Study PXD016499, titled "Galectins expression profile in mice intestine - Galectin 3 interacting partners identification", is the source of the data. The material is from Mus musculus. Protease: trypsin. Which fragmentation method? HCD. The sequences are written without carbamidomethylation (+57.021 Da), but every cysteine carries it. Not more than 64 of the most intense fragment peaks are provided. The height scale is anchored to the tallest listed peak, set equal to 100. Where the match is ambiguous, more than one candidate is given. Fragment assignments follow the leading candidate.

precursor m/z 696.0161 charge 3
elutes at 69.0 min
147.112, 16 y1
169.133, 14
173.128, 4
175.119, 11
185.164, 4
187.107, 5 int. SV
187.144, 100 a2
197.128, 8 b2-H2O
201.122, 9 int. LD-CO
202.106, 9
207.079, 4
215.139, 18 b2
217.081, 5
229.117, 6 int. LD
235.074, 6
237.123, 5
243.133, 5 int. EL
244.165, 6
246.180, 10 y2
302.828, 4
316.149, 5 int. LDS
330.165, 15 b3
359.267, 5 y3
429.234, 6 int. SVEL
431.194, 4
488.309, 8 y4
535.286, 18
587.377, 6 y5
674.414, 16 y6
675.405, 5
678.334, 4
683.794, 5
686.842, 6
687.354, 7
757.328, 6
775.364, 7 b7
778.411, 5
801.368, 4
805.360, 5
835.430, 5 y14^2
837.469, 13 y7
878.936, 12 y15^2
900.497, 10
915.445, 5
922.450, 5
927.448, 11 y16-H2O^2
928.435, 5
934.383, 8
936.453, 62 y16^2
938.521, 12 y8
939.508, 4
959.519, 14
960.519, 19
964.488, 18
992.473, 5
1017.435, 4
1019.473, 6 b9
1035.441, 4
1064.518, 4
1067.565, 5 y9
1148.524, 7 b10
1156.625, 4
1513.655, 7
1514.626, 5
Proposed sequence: TLDSDRSPFETYSVELVK
How sure: 99%
Chemical formula: C92H144N22O33
Monoisotopic mass: 2085.0266 Da
Precursor mass error: -0.1 ppm
Matched intensity: 59%
Bonds covered: 13 of 17
From protein: InaD-like protein (Patj, Q63ZW7)
Location: 353-370
Protein's organism: Mus musculus